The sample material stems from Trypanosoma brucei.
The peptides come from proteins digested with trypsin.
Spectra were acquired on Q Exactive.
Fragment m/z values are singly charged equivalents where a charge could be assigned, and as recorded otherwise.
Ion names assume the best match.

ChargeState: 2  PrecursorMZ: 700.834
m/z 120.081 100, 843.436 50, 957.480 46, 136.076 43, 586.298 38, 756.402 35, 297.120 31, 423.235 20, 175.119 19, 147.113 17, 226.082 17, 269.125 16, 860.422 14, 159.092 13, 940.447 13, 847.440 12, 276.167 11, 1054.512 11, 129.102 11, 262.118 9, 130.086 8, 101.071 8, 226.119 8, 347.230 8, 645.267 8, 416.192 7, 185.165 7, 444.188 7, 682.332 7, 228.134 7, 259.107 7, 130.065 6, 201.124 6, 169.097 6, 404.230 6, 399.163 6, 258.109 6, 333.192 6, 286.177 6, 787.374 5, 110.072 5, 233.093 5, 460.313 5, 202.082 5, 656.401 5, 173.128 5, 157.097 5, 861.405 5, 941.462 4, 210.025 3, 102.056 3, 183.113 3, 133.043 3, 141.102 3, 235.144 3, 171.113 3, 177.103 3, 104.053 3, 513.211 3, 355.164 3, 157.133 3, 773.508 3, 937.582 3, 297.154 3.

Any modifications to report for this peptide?
Yes: cyclisation to pyroglutamate on the N-terminus.

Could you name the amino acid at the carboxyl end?
It is arginine (R).

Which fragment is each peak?
120.081 = imm F, 843.436 = y(7), 957.480 = y(8), 136.076 = imm Y, 586.298 = y(4), 756.402 = y(6), 297.120 = b(3), 423.235 = y(3), 175.119 = y(1), 226.082 = b(2), 269.125 = a(3), 940.447 = y(8)-NH3, 276.167 = y(2), 262.118 = FN internal, 101.071 = imm Q, 645.267 = b(6), 416.192 = a(4), 444.188 = b(4), 202.082 = NS internal, 171.113 = GL internal

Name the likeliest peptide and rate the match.
(pyro)-QNAFNSGLYFTR - near certain, 99%

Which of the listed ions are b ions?
b2, b3, b4 and b6.